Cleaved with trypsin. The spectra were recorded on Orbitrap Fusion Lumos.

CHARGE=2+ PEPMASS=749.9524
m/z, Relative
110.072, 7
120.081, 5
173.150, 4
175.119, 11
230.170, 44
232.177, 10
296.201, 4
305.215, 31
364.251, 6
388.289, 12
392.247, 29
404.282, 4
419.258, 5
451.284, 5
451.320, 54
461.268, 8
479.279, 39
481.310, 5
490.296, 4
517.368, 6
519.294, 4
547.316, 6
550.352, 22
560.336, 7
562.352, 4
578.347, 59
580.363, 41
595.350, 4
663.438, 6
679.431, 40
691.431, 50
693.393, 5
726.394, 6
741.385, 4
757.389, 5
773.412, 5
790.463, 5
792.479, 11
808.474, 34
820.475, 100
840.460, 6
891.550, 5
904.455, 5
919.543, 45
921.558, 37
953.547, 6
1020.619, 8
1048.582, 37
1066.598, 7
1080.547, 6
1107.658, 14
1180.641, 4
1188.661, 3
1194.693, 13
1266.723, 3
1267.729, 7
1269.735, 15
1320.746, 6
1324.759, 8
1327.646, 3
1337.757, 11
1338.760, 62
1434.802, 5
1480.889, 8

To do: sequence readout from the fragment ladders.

In neutral form, the 2+ precursor at m/z 749.9524 has a mass of 1497.890 Da.

We read the y series from the C-terminus, starting from water plus a proton (19.018):
y1 451.320: +432.302 = K(+304.21)
y2 580.363: +129.043 = E
y3 679.431: +99.068 = V
y4 808.474: +129.043 = E
y5 921.558: +113.084 = L/I
y6 1020.619: +99.061 = V
y7 1107.658: +87.039 = S
Step from the final y ion to the whole peptide (MH+): 391.24 = S with the terminal +304.21

b series, read from the N-terminus, starting from a proton (1.007):
b1 392.247: +391.240 = S with the terminal +304.21
b2 479.279: +87.032 = S
b3 578.347: +99.068 = V
b4 691.431: +113.084 = L/I
b5 820.475: +129.044 = E
b6 919.543: +99.068 = V
b7 1048.582: +129.039 = E
Going from the last b ion to the whole peptide (MH+ minus water): 432.30 = K(+304.21)

Answer: the peptide is (+304.21)-SSVLEVEK(+304.21), with calculated mass 1497.890 Da. The steps do not tell L from I, so the letters chosen there are not shown by the ladders.

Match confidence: 99%
Annotation: {"y1": 451.320, "y2": 580.363, "y3": 679.431, "y4": 808.474, "y5": 921.558, "y6": 1020.619, "y7": 1107.658, "b1": 392.247, "b2": 479.279, "b3": 578.347, "b4": 691.431, "b5": 820.475, "b6": 919.543, "b7": 1048.582, "y2-H2O": 562.352, "y4-H2O": 790.463, "b2-H2O": 461.268, "b3-H2O": 560.336, "a1": 364.251, "a2": 451.284, "a3": 550.352, "a4": 663.438, "a5": 792.479, "a6": 891.550, "tag ion": 305.215}